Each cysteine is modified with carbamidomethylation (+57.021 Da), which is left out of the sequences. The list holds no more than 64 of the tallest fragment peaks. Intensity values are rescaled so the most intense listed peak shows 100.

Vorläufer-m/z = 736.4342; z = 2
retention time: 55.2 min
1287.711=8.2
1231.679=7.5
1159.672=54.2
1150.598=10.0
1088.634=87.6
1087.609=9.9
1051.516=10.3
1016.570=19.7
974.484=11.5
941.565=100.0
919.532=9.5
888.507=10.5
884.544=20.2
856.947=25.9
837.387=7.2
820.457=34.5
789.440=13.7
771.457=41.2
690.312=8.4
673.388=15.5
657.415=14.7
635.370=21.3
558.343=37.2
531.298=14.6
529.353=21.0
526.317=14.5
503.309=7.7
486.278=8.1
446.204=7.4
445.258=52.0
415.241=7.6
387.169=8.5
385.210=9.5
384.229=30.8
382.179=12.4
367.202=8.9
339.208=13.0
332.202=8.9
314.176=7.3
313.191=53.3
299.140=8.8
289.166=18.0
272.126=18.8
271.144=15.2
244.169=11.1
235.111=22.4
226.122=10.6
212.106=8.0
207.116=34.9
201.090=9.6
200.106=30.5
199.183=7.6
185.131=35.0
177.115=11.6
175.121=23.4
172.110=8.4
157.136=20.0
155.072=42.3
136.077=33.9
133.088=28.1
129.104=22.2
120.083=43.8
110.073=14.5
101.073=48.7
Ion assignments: 175.12 (y1 +R); 289.17 (y2 +N); 445.26 (y4 +GV); 558.34 (y5 +I); 657.42 (y6 +V); 771.46 (y7 +N); 884.54 (y8 +L); 941.57 (y9 +G); 1088.63 (y10 +F); 1159.67 (y11 +A); 185.13 (b2 +LA); 313.19 (b3 +Q); 384.23 (b4 +A); 531.30 (b5 +F); 367.20 (b4-NH3); 157.14 (a2); 172.11 (int(AQ-CO)); 200.11 (int(AQ)); 271.14 (int(AQA)); 101.07 (imm(Q)); 120.08 (imm(F))
Possible peptides:
  LAQAFGLNVIGVNR [99%]
Mods: none; Mass error: +15.7 ppm; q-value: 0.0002; Protein match: Phosphoglycerate dehydrogenase (RAK27_02710, A0AAW9JXY9); Order not shown by the fragments: L1-A2, G11-V12
Another precursor seems to contribute: AYFLEHVNPNTVFFHTLR (3+), giving 235.11 (b2); 382.18 (b3); 526.32 (y4); 673.39 (y5); 820.46 (y6); 919.53 (y7); 974.48 (b8); 1231.68 (y10)

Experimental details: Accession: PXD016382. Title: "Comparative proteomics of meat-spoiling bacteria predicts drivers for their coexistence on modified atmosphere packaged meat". Sample conditions: material: bacterial cells; medium: meat simulation medium; time: exponential growth phase. Digestion protease: trypsin. The spectra come from Q Exactive HF-X, and fragmentation was by HCD.